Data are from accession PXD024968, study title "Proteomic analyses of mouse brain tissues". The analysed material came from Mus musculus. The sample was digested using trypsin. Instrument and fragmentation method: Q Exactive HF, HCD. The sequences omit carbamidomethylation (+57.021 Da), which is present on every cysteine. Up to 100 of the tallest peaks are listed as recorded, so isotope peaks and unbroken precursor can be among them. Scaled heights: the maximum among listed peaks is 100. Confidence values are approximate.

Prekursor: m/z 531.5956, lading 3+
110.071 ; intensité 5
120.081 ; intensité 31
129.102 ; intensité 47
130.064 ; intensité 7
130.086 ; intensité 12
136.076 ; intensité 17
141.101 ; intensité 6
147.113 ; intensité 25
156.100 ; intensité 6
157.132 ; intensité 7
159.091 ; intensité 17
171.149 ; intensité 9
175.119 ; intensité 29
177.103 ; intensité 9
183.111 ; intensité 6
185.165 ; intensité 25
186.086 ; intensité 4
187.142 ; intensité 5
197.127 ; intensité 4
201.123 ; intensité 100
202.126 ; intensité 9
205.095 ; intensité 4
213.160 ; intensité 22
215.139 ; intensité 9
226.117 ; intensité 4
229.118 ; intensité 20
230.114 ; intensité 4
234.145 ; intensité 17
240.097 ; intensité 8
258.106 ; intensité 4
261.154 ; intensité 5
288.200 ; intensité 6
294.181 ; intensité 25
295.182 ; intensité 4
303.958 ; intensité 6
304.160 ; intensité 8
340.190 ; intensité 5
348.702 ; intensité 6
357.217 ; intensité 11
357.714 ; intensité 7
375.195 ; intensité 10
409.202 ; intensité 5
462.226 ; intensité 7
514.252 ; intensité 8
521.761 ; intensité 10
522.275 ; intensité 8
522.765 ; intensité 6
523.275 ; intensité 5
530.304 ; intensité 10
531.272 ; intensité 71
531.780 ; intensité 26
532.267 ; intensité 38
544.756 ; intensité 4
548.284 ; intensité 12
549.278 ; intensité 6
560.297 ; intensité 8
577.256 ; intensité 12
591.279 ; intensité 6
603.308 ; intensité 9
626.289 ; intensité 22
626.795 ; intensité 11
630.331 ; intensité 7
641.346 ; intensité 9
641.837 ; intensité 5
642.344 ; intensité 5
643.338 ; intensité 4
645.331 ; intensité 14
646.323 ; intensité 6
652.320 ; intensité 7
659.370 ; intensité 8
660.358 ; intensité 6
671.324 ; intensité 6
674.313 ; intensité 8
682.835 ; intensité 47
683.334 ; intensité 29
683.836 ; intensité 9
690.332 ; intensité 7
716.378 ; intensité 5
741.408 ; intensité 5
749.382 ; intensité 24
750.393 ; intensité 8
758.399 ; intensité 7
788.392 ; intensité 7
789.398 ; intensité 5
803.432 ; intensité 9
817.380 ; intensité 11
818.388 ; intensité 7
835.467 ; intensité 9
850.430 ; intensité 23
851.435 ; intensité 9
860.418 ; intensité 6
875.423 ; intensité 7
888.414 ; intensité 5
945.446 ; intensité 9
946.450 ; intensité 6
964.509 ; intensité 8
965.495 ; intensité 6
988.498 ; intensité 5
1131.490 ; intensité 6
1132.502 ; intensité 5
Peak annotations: 147.113 [y1 +K], 234.145 [y2 +S], 591.279 [y5 +NGW], 817.380 [y7 +PE], 409.202 [y7(2+)], 544.756 [y9(2+) +RD], 626.289 [y10(2+) +Y], 682.835 [y11(2+) +L], 229.118 [b2 +DI], 129.102 [y1-H2O], 130.086 [y1-NH3], 674.313 [y11-NH3(2+)], 671.324 [b11-H2O(2+)], 201.123 [a2], 548.284 [int. LYRD], 136.076 [immonium Y], 159.091 [immonium W], 202.126 [a2 iso1], 626.795 [y10(2+) iso1], 683.334 [y11(2+) iso1], 683.836 [y11(2+) iso2], 818.388 [y7 iso1]
Interpretation: DILYRDPENGWSK [very high]
Formula: C71H105N19O23 | Theoretical neutral mass: 1591.7631 Da | Precursor error: +1.2 ppm | Cleavages seen: 7 of 12 | Protein match: Kelch-like protein 31 (Klhl31, Q8BWA5) | Location: 335-347 | Precursor neutral mass: 1591.765 Da | Residues the ladder does not order: D1-I2, R5-D6, P7-E8, N9-W11